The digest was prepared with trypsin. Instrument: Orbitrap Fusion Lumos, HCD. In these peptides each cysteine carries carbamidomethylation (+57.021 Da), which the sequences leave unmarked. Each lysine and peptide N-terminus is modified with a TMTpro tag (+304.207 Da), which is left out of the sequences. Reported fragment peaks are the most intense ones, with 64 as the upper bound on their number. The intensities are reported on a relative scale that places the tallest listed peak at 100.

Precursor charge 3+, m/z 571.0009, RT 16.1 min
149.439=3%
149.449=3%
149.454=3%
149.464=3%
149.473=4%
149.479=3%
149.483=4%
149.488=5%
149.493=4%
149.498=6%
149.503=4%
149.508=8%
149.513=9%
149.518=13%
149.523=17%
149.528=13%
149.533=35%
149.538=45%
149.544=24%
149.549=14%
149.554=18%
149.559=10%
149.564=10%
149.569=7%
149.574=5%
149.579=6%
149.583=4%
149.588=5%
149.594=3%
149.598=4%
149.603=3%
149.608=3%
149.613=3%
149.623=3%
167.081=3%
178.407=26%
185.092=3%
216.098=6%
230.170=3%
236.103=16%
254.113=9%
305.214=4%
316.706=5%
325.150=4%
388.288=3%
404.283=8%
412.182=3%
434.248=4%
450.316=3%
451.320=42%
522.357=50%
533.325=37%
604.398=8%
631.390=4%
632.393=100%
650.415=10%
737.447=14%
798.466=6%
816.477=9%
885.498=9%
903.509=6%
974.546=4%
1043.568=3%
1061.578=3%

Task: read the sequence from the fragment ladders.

From precursor m/z 571.0009 and charge 3+, the neutral mass comes to 1709.981 Da.

y series, reading in from the C-terminus, initial value water plus a proton (19.018):
y1 451.320: +432.302 = K(+304.21)
y2 522.357: +71.037 = A
y3 650.415: +128.058 = Q
y4 737.447: +87.032 = S
From the last y ion to the whole peptide (MH+): 973.54 = an unresolved gap

Stepping through the b ions from the N-terminus, beginning from a proton (1.007):
b1 404.283: +403.276 = V with the terminal +304.21
b2 533.325: +129.042 = E
b3 632.393: +99.068 = V
b5 816.477: +184.084 = tentatively P + S, order unknown
b6 903.509: +87.032 = S
b7 974.546: +71.037 = A
b8 1061.578: +87.032 = S
MH+ minus water minus the last b ion: 631.40 = an unresolved gap

What the steps support is VEV[184.084]SASQAK; they leave the rest open.

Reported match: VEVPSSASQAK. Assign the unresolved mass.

PS accounts for the 184.084 gap (calc. 184.085).
Total: 1709.981 Da calculated, 1709.981 Da from the precursor.

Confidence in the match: confident, 99%
Fragment ions: 167.081 PS-H2O internal; 185.092 PS internal; 216.098 SQ internal; 305.214 whole tag; 404.283 b1; 451.320 y1; 522.357 y2; 533.325 b2; 604.398 a3; 632.393 b3; 650.415 y3; 737.447 y4; 798.466 b5-H2O; 816.477 b5; 885.498 b6-H2O; 903.509 b6; 974.546 b7; 1043.568 b8-H2O; 1061.578 b8